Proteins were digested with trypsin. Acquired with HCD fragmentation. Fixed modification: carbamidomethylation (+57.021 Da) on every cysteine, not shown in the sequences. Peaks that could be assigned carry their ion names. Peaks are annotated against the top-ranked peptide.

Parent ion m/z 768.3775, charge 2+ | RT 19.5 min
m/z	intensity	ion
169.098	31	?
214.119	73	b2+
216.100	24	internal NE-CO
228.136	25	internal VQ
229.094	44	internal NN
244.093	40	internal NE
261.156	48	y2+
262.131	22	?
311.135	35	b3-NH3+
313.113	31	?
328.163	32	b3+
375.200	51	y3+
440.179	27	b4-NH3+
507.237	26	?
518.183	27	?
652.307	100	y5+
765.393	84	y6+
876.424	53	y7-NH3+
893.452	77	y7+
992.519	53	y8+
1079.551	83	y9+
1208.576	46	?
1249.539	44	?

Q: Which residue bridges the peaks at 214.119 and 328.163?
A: gap=114.044; residue=asparagine (N); residue mass=114.043

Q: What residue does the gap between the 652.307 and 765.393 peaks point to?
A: The match is leucine or isoleucine (L/I): gap 113.086, residue mass 113.084.

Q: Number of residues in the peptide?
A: 13 residues.

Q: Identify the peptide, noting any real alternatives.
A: VNNESVQINYNNK
How sure: almost certain
Other candidates: none in contention